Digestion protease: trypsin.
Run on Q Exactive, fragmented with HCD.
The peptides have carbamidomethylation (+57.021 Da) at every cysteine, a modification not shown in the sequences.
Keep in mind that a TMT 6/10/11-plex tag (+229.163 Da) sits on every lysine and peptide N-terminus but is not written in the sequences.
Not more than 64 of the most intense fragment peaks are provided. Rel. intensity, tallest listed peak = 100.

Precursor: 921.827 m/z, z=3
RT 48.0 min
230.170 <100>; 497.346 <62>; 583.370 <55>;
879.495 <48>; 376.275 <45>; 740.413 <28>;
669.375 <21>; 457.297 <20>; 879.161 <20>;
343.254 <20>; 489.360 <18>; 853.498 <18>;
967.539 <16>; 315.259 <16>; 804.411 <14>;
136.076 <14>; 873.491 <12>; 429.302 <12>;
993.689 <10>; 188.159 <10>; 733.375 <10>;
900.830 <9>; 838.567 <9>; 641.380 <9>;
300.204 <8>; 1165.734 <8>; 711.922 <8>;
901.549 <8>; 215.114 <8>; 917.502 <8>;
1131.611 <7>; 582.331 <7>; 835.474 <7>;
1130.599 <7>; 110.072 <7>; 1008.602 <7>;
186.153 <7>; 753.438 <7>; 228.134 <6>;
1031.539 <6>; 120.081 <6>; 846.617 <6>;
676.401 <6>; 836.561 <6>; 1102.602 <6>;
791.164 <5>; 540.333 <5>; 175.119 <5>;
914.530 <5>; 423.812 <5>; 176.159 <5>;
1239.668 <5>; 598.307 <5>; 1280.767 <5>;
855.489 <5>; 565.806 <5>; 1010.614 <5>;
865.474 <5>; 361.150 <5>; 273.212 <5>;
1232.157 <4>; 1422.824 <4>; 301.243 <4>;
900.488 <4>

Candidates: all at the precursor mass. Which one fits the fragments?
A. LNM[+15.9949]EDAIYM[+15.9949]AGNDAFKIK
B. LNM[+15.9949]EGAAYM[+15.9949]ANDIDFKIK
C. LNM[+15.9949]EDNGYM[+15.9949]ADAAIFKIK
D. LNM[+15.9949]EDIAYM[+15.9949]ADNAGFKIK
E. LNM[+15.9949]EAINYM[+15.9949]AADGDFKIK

Candidate E: LNM[+15.9949]EAINYM[+15.9949]AADGDFKIK.

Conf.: 99%
Assigned peaks: y1 +K 376.275, y2 +I 489.360, y3 +K 846.617, y3²⁺ 423.812, y4 +F 993.689, y4²⁺ 497.346, y6 +GD 1165.734, y6²⁺ 583.370, y7 +D 1280.767, y8²⁺ +A 676.401, y9 +A 1422.824, y9²⁺ 711.922, b1 +L 343.254, b2 +N 457.297, b4 +M[+15.9949]E 733.375, b5 +A 804.411, b6 +I 917.502, b7 +N 1031.539, b3-CH4SO 540.333, b4-CH4SO 669.375, b5-CH4SO 740.413, b6-CH4SO 853.498, b7-CH4SO 967.539, b8-CH4SO 1130.599, a1 315.259, a2 429.302, precursor-CH4SO³⁺ 900.488, int. IN 228.134, F immonium 120.081, Y immonium 136.076, whole tag 230.170, precursor-CH4SO³⁺+i 900.830, b8-CH4SO+i 1131.611